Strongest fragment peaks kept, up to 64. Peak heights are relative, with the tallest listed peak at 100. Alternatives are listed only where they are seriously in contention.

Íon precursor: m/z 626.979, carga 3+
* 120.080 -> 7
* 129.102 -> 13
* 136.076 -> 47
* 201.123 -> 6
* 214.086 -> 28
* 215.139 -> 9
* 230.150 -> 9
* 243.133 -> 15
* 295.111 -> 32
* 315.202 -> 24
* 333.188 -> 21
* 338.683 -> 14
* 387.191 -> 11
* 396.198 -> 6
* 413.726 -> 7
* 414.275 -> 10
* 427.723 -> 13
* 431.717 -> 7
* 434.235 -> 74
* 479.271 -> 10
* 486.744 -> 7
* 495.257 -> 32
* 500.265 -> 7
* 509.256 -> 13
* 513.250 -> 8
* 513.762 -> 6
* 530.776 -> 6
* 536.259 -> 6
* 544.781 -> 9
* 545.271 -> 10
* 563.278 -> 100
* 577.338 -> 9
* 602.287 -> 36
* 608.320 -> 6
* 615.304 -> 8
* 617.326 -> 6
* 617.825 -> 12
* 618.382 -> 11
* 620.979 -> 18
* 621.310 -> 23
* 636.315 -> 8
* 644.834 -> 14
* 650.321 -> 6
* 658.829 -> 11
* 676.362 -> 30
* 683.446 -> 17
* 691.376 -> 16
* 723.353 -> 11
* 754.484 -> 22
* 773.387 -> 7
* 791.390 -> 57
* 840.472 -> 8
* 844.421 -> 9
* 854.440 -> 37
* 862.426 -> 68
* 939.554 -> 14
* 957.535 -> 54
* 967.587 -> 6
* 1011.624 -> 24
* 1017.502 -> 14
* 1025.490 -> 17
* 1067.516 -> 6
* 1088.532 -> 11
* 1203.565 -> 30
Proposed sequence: TKSFLNYYADLETSAR - 0.99
Mods: none
Molecular formula: C84H127N21O28
Calculated mass: 1877.9159 Da
Observed mass: 1877.915 Da
Residues whose order the peaks leave open: T1-K2, S3-L5, S14-R16
Identified fragments: 563.28 = y5, 434.24 = y4, 862.43 = y8, 791.39 = y7, 136.08 = immonium Y, 854.44 = b7, 602.29 = b10^2+, 1203.57 = b10, 676.36 = y6, 621.31 = p-18^3+ M+1, 333.19 = y3, 620.98 = p-18^3+, 1025.49 = y9, 691.38 = b6, 243.13 = int LE, 1017.50 = b8, 338.68 = y6^2+, 509.26 = b8^2+, 427.72 = b7^2+, 1088.53 = b9, 723.35 = b12^2+, 387.19 = y7-18^2+, 658.83 = b11^2+, 545.27 = y5-18, 215.14 = int LE-28, 577.34 = b5, 230.15 = b2, 844.42 = y8-18, 513.25 = y9^2+, 120.08 = immonium F, 431.72 = y8^2+, 396.20 = y7^2+, 536.26 = b9-17^2+, 650.32 = b11-17^2+

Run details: Recorded for this sample: run type: standard. Fragmentation technique: HCD. No biological sample was used; the peptides were synthesised.